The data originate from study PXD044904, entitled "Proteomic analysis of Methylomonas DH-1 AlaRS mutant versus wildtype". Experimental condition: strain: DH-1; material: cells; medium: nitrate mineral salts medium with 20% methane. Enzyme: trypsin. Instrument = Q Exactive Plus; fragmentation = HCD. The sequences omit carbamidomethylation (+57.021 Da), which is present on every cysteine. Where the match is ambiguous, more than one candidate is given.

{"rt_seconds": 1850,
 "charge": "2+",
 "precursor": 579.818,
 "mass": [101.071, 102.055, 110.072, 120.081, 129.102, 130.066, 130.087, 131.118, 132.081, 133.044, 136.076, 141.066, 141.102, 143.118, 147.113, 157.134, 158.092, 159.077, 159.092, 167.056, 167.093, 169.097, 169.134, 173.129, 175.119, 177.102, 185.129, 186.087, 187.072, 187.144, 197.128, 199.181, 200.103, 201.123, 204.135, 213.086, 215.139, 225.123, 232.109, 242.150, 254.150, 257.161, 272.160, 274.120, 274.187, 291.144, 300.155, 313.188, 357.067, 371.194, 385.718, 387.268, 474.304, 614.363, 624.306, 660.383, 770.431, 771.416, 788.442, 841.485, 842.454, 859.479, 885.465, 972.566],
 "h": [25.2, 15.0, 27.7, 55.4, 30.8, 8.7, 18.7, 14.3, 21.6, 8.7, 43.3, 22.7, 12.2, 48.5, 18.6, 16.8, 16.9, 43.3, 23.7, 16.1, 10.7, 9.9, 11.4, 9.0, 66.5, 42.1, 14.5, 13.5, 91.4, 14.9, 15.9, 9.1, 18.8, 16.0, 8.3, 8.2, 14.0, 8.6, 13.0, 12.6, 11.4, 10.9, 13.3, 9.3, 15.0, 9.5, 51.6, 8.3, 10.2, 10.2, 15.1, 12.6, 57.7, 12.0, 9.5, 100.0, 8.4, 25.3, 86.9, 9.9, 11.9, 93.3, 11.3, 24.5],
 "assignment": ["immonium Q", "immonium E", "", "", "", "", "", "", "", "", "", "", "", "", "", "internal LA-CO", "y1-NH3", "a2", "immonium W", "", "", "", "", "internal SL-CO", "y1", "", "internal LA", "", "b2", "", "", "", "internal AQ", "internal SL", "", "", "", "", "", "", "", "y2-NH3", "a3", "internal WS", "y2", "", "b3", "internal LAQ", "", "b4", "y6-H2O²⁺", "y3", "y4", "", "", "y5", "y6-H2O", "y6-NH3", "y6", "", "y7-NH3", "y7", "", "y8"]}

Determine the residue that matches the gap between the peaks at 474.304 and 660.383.
The gap amounts to 186.079; the matching residue is tryptophan (W) at residue mass 186.079.

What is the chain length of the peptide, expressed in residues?
Residue count: 10.

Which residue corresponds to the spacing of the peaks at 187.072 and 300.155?
The spacing of 113.083 matches leucine or isoleucine (L/I), whose residue mass is 113.084.

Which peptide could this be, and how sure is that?
1. GELAQWSLVR [0.99]